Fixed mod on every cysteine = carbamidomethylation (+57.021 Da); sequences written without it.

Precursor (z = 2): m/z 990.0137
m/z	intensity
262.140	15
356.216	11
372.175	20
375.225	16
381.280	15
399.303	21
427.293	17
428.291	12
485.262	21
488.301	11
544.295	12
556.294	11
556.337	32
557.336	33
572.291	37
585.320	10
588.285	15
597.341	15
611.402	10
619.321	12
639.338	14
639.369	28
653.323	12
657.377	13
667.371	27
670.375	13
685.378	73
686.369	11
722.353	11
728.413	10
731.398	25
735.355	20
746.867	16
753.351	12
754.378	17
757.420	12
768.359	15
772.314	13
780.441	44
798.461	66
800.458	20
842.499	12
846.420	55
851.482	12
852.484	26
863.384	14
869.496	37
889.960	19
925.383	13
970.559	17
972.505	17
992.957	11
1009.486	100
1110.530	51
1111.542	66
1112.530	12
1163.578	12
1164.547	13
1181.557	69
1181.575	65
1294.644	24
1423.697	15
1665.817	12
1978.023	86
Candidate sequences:
* SILIEEIATYDENLLDK [99%]
Chemical formula: C88H143N19O32
Theoretical neutral mass: 1978.0147 Da
Intensity explained: 57%
Cleavages seen: 13 of 16
Organism: Flavobacterium johnsoniae
Assignments: y2 +DK at 262.140; y3 +L at 375.225; y4 +L at 488.301; y6 +EN at 731.398; y7 +D at 846.420; y8 +Y at 1009.486; y9 +T at 1110.530; y10 +A at 1181.575; y11 +I at 1294.644; y12 +E at 1423.697; y14 +IE at 1665.817; y15^2 +L at 889.960; b4 at 427.293; b5 +E at 556.337; b6 +E at 685.378; b7 +I at 798.461; b8 +A at 869.496; b9 +T at 970.559; y5-NH3 at 585.320; y10-H2O at 1163.578; y10-NH3 at 1164.547; y13-NH3^2 at 768.359; b6-H2O at 667.371; b7-H2O at 780.441; b8-H2O at 851.482; internal LIE at 356.216; internal IEE at 372.175; internal LIEE at 485.262; y9 isotope at 1111.542

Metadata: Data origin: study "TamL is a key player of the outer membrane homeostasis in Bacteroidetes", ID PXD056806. The sample under study is from Flavobacterium johnsoniae. Protein digestion was performed with trypsin. Run on timsTOF Pro.